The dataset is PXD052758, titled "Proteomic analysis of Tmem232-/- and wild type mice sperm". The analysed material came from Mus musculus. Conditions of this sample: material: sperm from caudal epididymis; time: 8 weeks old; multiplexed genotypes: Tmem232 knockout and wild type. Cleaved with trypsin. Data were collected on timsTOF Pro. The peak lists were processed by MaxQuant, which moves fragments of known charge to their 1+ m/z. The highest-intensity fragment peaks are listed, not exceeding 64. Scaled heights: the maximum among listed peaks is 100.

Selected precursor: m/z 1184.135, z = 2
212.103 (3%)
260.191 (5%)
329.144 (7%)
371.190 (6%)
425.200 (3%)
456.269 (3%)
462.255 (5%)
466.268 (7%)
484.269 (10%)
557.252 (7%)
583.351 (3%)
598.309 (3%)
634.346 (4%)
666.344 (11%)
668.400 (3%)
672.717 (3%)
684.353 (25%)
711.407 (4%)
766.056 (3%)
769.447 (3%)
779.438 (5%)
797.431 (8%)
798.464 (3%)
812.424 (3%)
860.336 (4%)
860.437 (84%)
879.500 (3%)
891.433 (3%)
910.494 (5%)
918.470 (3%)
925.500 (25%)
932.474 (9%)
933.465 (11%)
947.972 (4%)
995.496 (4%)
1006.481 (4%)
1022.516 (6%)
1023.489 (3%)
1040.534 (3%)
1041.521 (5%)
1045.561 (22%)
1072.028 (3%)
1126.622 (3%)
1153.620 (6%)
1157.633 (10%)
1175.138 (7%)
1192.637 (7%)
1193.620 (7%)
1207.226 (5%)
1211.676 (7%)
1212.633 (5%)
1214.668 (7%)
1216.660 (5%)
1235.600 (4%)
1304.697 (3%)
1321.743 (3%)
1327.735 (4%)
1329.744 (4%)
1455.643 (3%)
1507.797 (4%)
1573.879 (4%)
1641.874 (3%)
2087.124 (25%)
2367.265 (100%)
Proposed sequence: EQLLEALQDLGILAPETASDLK [high]
PTMs: none | Elemental formula: C104H175N25O37 | Calculated mass: 2366.2581 Da | Intensity explained: 63% | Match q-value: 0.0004 | Taxon: Mus musculus | Observed mass: 2366.255 Da | Residues the ladder does not order: E1-L3, E5-A6, I12-A14, P15-E16, T17-A18, S19-K22
Annotation: parent = 2367.265; y8 = 860.437; b8 = 925.500; b6 = 684.353; b6-H2O = 666.344; b4 = 484.269; y11 = 1157.633; b7 = 797.431; b4-H2O = 466.268; y12 = 1214.668; parent-H2O^2+ = 1175.138; b11-NH3 = 1193.620; b11-H2O = 1192.637; b3 = 371.190; b10 = 1153.620; b9-H2O = 1022.516; b7-H2O = 779.438; y4 = 462.255; y13 = 1327.735; y6 = 634.346; a7 = 769.447; b9-NH3 = 1023.489; b9 = 1040.534